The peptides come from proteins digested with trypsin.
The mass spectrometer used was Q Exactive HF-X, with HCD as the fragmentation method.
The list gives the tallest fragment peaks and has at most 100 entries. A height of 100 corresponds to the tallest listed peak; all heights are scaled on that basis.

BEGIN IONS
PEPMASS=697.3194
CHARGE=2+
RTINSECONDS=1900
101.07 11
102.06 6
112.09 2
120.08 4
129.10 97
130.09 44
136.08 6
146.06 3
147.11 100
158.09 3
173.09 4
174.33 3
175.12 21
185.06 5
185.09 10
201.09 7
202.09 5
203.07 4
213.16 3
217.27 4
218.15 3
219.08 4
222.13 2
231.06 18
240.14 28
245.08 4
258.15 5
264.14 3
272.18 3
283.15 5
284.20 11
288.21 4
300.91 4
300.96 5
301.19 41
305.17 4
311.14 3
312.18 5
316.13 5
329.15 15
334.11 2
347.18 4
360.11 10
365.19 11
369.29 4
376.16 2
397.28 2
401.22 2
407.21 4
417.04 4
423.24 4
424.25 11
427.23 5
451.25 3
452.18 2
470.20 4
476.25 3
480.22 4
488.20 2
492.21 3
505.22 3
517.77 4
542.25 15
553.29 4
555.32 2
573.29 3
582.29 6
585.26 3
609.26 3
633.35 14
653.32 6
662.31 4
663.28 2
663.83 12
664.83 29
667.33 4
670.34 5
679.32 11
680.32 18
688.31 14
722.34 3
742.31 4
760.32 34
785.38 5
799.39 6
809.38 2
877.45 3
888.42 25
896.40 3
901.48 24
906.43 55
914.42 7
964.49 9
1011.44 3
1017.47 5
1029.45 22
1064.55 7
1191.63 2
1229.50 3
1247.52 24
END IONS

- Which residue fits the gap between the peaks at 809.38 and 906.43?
  The spacing comes out at 97.05. That corresponds to proline (P), residue mass 97.05.

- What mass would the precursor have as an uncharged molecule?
  1392.624 Da, the result of (m/z minus 1.00728) times 2.

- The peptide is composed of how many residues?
  11 residues.

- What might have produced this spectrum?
  DDEKPSLEDW[Dioxidation]K
Match probability: 90%

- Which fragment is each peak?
  y1 (147.11); y1-18 (129.10); y7 (906.43); y1-17 (130.09); PSLEDW[Dioxidation] internal (760.32); y7-18 (888.42); b10 (1247.52); b9 (1029.45); b2 (231.06); PSLED internal (542.25); parent-18^2 (688.31); y2 (365.19); b3 (360.11); b8 (914.42); E immonium (102.06); y9^2 (582.29); PSLE internal (427.23); b7 (785.38); y2-18 (347.18); y3 (480.22); a2 (203.07); b4-18 (470.20); y8^2 (517.77); y5 (722.34); b8-18 (896.40); y9-18^2 (573.29); y4 (609.26); b5 (585.26); b10-18 (1229.50); b9-18 (1011.44); y6 (809.38); b4 (488.20)

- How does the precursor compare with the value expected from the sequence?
  The error is +14.2 ppm, given a calculated m/z of 697.3095.